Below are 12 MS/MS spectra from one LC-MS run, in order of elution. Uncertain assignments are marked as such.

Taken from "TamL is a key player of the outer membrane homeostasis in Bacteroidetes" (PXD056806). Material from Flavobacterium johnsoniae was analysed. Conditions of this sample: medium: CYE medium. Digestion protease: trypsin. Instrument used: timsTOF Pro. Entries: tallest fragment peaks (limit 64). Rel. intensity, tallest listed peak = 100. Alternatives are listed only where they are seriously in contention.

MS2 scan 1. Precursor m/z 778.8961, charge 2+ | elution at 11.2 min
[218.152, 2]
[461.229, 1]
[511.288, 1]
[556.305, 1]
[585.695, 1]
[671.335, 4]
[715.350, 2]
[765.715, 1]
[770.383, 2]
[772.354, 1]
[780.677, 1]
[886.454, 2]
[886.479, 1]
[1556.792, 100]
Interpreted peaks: y2+ = 218.152, y8+ = 886.454, b5+ = 556.305, b6+ = 671.335, precursor-NH3++ = 770.383, precursor+ = 1556.792
Possible peptides:
1) KANELDPKNDDVAK	0.60

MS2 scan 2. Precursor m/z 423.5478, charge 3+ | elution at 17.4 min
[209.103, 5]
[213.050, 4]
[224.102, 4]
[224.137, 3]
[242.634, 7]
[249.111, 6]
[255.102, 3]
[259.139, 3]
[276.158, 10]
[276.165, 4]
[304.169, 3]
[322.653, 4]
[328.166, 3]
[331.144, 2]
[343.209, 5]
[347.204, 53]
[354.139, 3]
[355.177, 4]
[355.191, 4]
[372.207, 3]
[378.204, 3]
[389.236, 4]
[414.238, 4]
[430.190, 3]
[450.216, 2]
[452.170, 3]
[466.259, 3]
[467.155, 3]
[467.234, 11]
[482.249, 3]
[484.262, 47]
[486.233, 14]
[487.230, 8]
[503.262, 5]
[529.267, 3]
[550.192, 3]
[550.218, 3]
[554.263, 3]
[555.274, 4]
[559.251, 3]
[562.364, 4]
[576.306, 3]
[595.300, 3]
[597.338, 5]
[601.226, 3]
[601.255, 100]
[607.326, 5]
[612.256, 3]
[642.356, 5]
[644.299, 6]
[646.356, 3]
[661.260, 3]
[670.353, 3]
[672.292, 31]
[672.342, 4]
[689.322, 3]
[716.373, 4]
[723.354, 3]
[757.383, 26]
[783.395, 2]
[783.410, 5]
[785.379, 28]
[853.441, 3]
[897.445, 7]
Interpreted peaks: y2+ = 276.165, y3+ = 347.204, y4+ = 484.262, y4++ = 242.634, y5+ = 597.338, y7+ = 783.410, b4+ = 486.233, b5+ = 601.255, b6+ = 672.292, b7+ = 785.379, y2-NH3+ = 259.139, y4-NH3+ = 467.234, a3+ = 343.209, a6+ = 644.299, a7+ = 757.383, internal-HA = 209.103
Possible peptides:
1) DRVDDALHATR	0.99
Theoretical neutral mass: 1267.6269 Da
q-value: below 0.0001
Protein match: Chaperonin GroEL (groEL, A5FIV1)
Stretches of unproven order: D1-D4, T10-R11

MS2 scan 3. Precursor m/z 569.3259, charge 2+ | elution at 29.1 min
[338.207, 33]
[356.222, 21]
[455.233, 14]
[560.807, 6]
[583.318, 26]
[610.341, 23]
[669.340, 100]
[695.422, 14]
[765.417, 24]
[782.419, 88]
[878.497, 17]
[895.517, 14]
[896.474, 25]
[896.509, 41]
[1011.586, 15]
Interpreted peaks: y6+ = 669.340, y7+ = 782.419, y8+ = 895.517, b3+ = 356.222, y8-NH3+ = 878.497, b3-H2O+ = 338.207, precursor-NH3++ = 560.807
Possible peptides:
1) EILLSNGVHR	0.90
Theoretical neutral mass: 1136.6302 Da
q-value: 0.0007
Protein match: Probable nicotinate-nucleotide pyrophosphorylase [carboxylating] (Fjoh_3488, A5FE64)
Stretches of unproven order: E1-I2, S5-R10

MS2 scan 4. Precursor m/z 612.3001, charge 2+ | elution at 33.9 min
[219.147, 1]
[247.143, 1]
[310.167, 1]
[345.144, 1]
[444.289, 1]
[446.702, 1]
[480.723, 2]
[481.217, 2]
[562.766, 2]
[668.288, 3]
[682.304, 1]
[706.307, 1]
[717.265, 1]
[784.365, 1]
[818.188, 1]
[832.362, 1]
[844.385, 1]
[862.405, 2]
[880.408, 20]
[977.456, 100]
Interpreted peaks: y5+ = 682.304, y7+ = 880.408, y8+ = 977.456, y9++ = 562.766, b2+ = 247.143, y8-NH3++ = 480.723, a2+ = 219.147, internal-PPTEEN = 668.288
Possible peptides:
1) VFPPTEENYK	0.90
Theoretical neutral mass: 1222.5870 Da
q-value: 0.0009
Stretches of unproven order: P4-T5, E6-K10

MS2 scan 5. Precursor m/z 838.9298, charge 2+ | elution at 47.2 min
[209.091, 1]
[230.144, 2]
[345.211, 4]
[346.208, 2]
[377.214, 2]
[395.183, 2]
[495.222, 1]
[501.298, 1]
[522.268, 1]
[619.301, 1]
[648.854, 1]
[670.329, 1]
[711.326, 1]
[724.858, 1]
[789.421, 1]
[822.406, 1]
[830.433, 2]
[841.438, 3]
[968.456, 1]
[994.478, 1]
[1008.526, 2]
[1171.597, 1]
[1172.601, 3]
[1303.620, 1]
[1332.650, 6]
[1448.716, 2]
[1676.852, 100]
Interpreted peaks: y3+ = 345.211, y5+ = 501.298, y10+ = 1008.526, y11+ = 1171.597, b2+ = 230.144, b3+ = 377.214, b12+ = 1332.650, b7-NH3+ = 822.406
Possible peptides:
1) TKFEYGIYSSGVPTK	0.90
Theoretical neutral mass: 1675.8457 Da
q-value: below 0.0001
Protein match: histidine kinase (SAMN05444388_104115, A0A1M5MCL4)
Stretches of unproven order: T1-K2, G6-S10, G11-V12, P13-K15

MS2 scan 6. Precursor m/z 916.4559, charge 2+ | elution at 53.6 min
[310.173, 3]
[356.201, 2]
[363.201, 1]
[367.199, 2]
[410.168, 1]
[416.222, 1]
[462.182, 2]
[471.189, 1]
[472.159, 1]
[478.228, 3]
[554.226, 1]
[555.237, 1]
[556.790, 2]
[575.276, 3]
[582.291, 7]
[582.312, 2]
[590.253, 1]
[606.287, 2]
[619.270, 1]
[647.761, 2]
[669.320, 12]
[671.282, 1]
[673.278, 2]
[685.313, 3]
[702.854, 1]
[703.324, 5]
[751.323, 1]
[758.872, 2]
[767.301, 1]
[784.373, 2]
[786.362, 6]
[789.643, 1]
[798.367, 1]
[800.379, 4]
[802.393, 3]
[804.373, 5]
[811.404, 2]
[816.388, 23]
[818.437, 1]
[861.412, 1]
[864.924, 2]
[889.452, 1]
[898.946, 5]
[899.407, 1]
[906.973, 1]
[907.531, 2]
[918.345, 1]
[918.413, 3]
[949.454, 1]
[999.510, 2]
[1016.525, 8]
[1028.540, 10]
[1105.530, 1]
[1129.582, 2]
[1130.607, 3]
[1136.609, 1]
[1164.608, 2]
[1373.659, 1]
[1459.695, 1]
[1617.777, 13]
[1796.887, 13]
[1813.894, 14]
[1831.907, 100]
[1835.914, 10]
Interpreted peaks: y2+ = 310.173, y3+ = 367.199, y5+ = 582.291, y6+ = 669.320, y7+ = 816.388, y9+ = 1028.540, y10+ = 1129.582, y13+ = 1459.695, y14++ = 758.872, y15+ = 1617.777, b6+ = 575.276, b7+ = 703.324, b8+ = 804.373, b10+ = 1016.525, y4-NH3+ = 478.228, y7-H2O+ = 798.367, y10-NH3++ = 556.790, y15-H2O++ = 800.379, b7-H2O+ = 685.313, b8-H2O+ = 786.362, b10-NH3+ = 999.510, precursor+ = 1831.907
Possible peptides:
1) ITTGSDQTLVFSSQGYK	0.99
Theoretical neutral mass: 1830.9000 Da
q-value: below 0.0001
Protein match: SusC-like TonB-dependent receptor (Fjoh_2020, A5FIC3)
Stretches of unproven order: I1-T2, S5-D6, L9-V10, S13-Q14, Y16-K17

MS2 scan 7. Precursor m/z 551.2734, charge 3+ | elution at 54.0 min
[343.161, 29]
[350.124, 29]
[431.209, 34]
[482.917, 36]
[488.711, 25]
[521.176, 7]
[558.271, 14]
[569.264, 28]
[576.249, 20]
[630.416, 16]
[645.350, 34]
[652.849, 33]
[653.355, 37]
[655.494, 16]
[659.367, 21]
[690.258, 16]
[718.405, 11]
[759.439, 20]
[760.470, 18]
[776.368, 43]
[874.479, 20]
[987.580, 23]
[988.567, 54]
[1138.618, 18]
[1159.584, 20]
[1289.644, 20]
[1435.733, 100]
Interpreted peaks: y5+ = 630.416, y7+ = 874.479, y11++ = 652.849, y12+ = 1435.733, y11++ iso1 = 653.355
Possible peptides:
1) TDMTSELDEKELLK	0.90
Theoretical neutral mass: 1650.8022 Da
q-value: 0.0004
Stretches of unproven order: T1-D2, T4-L7, D8-E9, K10-K14

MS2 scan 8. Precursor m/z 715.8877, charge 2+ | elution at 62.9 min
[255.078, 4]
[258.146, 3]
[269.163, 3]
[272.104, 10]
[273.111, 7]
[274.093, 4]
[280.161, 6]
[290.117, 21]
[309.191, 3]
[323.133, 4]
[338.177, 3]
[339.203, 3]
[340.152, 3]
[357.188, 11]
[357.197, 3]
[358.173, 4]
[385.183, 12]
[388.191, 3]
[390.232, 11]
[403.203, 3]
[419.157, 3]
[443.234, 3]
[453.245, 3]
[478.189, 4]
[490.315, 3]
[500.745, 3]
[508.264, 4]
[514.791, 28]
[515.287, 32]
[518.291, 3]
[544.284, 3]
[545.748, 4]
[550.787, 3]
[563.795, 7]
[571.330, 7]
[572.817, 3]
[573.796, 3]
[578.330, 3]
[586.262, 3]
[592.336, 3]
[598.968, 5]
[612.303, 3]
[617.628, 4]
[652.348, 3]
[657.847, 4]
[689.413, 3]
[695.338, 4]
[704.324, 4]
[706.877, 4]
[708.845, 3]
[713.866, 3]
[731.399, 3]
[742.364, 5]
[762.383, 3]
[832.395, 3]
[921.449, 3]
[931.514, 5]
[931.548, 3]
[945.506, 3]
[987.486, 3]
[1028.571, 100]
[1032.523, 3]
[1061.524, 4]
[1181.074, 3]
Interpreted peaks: y4+ = 390.232, y7+ = 689.413, y10+ = 931.514, y11+ = 1028.571, y11++ = 514.791, y12++ = 571.330, b3+ = 290.117, b4+ = 403.203, b8+ = 742.364, b3-H2O+ = 272.104, b4-H2O+ = 385.183, precursor-H2O++ = 706.877, internal-IPGA = 339.203, internal-MTIP = 443.234, internal-PGANI = 453.245
Possible peptides:
1) GMTIPGANISVVGSK	0.90
Theoretical neutral mass: 1429.7599 Da
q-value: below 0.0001
Stretches of unproven order: G1-T3, G6-N8, I9-V11, V12-K15

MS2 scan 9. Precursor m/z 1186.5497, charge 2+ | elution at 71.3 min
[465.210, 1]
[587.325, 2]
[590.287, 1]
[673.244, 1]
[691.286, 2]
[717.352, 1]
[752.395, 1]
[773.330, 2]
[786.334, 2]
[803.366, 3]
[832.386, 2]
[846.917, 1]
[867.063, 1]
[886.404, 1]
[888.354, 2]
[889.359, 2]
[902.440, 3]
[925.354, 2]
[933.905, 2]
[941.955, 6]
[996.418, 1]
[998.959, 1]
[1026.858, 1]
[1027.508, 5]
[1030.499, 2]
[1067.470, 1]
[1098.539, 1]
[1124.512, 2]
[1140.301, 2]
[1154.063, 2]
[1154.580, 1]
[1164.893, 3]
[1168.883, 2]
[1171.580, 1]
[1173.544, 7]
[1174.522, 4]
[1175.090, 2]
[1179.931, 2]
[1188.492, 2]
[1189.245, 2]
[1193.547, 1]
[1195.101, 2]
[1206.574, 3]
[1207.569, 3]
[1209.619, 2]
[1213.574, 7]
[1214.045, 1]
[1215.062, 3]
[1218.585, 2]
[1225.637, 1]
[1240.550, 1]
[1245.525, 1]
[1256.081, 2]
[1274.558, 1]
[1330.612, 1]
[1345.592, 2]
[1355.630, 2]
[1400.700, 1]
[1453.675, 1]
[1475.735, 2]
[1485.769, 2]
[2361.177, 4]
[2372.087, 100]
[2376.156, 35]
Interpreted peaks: y6+ = 587.325, y10+ = 1027.508, y11+ = 1098.539, y20++ = 998.959, b7+ = 773.330, b8+ = 888.354, b12+ = 1274.558, b13+ = 1345.592, precursor+ = 2372.087, b8+ iso1 = 889.359
Possible peptides:
1) LMMDPNADPFAAAPVDENAAPSK	0.90
Theoretical neutral mass: 2371.0824 Da
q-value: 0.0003
Stretches of unproven order: L1-M3, D4-A7, P9-A12, P14-E17, N18-K23

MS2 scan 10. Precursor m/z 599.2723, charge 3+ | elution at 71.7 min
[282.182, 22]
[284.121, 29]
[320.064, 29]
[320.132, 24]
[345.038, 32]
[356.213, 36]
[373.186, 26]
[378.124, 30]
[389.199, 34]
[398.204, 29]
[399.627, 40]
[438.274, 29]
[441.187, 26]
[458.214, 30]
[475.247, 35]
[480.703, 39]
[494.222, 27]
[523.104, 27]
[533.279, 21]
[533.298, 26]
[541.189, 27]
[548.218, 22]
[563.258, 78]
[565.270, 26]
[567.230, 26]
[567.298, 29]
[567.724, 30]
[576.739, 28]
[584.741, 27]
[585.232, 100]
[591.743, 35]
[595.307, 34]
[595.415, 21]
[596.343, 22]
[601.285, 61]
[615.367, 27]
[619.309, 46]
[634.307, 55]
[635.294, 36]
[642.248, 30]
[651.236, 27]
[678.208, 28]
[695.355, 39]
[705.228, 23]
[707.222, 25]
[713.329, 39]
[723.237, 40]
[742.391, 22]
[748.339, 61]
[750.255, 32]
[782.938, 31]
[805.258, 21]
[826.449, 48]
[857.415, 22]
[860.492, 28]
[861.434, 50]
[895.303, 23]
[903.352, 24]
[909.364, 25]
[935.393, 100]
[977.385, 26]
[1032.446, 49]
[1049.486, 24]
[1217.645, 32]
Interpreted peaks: y5+ = 563.258, y6+ = 634.307, y7+ = 748.339, y8+ = 861.434, b3+ = 378.124, b6+ = 723.237, b8+ = 935.393, b6-H2O+ = 705.228
Possible peptides:
1) FDDNAC[Carbamidomethyl]VLLNAAGEMR	0.90
Theoretical neutral mass: 1794.8029 Da
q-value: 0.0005
Protein match: Large ribosomal subunit protein uL14 (rplN, A5FMZ0)
Stretches of unproven order: F1-D3, N4-C6, V7-L8, A12-R16

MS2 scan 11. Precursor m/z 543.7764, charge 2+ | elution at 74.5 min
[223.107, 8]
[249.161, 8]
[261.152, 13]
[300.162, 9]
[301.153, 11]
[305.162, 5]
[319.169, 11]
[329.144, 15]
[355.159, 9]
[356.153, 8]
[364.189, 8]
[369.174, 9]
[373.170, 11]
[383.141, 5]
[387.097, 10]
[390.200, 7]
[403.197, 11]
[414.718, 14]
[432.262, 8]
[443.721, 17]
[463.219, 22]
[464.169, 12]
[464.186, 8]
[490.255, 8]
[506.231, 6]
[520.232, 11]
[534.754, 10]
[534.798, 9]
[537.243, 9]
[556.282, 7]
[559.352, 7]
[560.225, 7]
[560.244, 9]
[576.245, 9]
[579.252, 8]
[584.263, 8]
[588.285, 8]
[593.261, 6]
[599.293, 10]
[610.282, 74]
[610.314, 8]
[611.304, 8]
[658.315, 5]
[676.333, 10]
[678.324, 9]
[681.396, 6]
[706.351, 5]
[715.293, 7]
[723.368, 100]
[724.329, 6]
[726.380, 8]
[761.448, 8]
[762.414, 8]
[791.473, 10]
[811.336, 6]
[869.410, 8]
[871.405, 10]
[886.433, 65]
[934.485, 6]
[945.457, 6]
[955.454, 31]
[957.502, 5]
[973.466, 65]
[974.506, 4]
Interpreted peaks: y3+ = 390.200, y6+ = 723.368, y7+ = 886.433, y7++ = 443.721, b3+ = 364.189, y3-NH3+ = 373.170, y6-NH3+ = 706.351, y7-NH3+ = 869.410, internal-VSFE = 463.219
Possible peptides:
1) SIYVSFENK	0.95
Theoretical neutral mass: 1085.5393 Da
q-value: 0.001
Protein match: VWFA domain-containing protein (Fjoh_2058, A5FI82)
Stretches of unproven order: S1-I2, V4-F6, E7-K9

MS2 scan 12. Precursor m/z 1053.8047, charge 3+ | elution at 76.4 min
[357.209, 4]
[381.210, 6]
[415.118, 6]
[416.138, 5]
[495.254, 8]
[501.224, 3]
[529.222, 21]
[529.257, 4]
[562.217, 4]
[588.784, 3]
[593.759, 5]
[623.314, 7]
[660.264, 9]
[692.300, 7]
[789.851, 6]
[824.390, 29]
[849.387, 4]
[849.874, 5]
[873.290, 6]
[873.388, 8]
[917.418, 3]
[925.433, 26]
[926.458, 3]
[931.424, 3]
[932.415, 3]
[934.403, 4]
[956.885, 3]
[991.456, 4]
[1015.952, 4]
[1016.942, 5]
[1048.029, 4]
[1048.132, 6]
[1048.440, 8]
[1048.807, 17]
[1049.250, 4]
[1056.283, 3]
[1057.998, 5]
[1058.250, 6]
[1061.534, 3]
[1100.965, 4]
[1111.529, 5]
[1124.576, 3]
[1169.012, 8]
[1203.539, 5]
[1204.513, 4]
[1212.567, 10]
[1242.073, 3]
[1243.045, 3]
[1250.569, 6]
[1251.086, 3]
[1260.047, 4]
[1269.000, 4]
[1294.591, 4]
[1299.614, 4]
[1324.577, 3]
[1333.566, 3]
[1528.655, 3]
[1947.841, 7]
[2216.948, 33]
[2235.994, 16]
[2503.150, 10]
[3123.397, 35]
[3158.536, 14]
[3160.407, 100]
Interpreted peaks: y3+ = 381.210, y4+ = 495.254, y5+ = 623.314, y7+ = 824.390, y8+ = 925.433, y9+ = 1111.529, y10+ = 1212.567, y15++ = 873.388, y21++ = 1250.569, b5+ = 529.222, b6+ = 660.264, b10++ = 593.759, b11+ = 1299.614, b15++ = 849.387, b17+ = 1947.841, y21-NH3++ = 1242.073, b18-H2O++ = 1015.952, b19-H2O+ = 2216.948, b22-H2O++ = 1260.047, b23-NH3++ = 1324.577, precursor-NH3+++ = 1048.132
Possible peptides:
1) DIDNAMPWDKIDPADYSTWTSNQNFSK	0.99
Theoretical neutral mass: 3158.3927 Da
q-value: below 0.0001
Protein match: Carboxyl-terminal processing protease (SAMN05444388_101511, A0A1M5GQG6)
Stretches of unproven order: D1-A5, P7-K10, P13-D15, Y16-S17, S21-N22, F25-K27